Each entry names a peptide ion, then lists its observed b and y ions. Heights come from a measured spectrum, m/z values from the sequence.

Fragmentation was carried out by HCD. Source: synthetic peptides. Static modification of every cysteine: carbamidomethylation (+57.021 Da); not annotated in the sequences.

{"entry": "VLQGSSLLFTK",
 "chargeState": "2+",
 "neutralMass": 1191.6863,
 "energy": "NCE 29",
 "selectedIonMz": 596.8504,
 "peaks": [[147.1128,6,"y1"],[213.1598,37,"b2"],[248.1605,13,"y2"],[341.2183,12,"b3"],[395.2289,19,"y3"],[398.2398,2,"b4"],[490.7742,20,"y9^2"],[508.3130,18,"y4"],[547.3162,13,"y10^2"],[621.3970,8,"y5"],[708.4291,9,"y6"],[795.4611,13,"y7"],[852.4825,100,"y8"],[980.5411,84,"y9"],[1093.6252,9,"y10"]]}

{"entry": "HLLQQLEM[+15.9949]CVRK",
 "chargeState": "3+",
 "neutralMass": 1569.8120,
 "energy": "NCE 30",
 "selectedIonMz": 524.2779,
 "peaks": [[147.1128,11,"y1"],[246.6501,25,"b4^2"],[251.1503,64,"b2"],[281.6601,3,"y4^2"],[303.2139,12,"y2"],[310.6794,35,"b5^2"],[355.1778,19,"y5^2"],[364.2343,24,"b3"],[367.2214,9,"b6^2"],[402.2823,7,"y3"],[419.6991,11,"y6^2"],[431.7427,5,"b7^2"],[476.2411,11,"y7^2"],[492.2929,58,"b4"],[540.2704,3,"y8^2"],[562.3130,32,"y4"],[620.3515,100,"b5"],[660.8417,56,"y10^2"],[709.3484,48,"y5"],[717.3838,46,"y11^2"],[733.4355,24,"b6"],[838.3910,63,"y6"],[862.4781,15,"b7"],[951.4750,23,"y7"],[1009.5135,2,"b8"],[1079.5336,12,"y8"]]}

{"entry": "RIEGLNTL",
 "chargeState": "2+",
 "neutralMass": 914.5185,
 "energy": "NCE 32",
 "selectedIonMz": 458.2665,
 "peaks": [[132.1019,34,"y1"],[233.1496,26,"y2"],[270.1924,6,"b2"],[392.7192,7,"b7^2"],[399.2350,20,"b3"],[456.2565,68,"b4"],[569.3406,76,"b5"],[683.3835,100,"b6"],[784.4312,21,"b7"]]}

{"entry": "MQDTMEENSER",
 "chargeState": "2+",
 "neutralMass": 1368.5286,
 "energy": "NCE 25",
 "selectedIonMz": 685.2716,
 "peaks": [[175.1190,5,"y1"],[260.1064,56,"b2"],[304.1616,3,"y2"],[375.1333,21,"b3"],[391.1936,7,"y3"],[476.1810,11,"b4"],[505.2365,12,"y4"],[607.2214,5,"b5"],[619.7513,14,"y10^2"],[634.2791,20,"y5"],[736.2640,3,"b6"],[763.3217,39,"y6"],[865.3066,2,"b7"],[894.3622,30,"y7"],[995.4099,32,"y8"],[1110.4368,100,"y9"],[1238.4954,7,"y10"]]}